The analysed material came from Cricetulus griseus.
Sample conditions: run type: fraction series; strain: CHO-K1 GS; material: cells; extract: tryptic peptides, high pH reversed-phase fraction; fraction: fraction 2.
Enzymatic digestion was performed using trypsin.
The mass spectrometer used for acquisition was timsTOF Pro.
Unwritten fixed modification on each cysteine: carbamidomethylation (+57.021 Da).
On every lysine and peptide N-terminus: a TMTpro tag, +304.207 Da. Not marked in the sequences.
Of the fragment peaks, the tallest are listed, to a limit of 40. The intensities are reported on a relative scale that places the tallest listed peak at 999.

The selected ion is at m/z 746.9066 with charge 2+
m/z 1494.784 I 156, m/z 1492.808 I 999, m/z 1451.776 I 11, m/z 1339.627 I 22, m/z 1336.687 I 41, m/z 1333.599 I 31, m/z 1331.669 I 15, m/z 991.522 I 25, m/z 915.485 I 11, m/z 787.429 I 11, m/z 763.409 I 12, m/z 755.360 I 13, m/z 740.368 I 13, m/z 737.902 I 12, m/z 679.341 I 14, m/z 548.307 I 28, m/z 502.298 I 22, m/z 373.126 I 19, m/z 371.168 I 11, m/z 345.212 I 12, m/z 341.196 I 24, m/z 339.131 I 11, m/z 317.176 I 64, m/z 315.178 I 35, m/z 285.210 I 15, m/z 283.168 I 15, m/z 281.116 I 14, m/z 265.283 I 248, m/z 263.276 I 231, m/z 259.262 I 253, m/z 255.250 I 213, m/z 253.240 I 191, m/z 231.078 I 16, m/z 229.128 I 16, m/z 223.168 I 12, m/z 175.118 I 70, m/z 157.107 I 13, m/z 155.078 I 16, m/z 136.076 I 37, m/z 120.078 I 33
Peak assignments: 175.118 [y1 +R]; 502.298 [y4 +EVV]; 787.429 [y7 +GLD]; 915.485 [y8 +Q]; 763.409 [b4]; 991.522 [b6 +LD]; 157.107 [y1-H2O]; 737.902 [precursor-H2O++]; 1492.808 [precursor]
Interpretation: SWQGLDEVVR
Match confidence: 90%
Modified residues: only the fixed ones
Formula: C60[13C]7H106N16[15N]2O20
Calculated monoisotopic mass: 1491.8006 Da
Precursor error: -1.3 ppm
Explained intensity: 39%
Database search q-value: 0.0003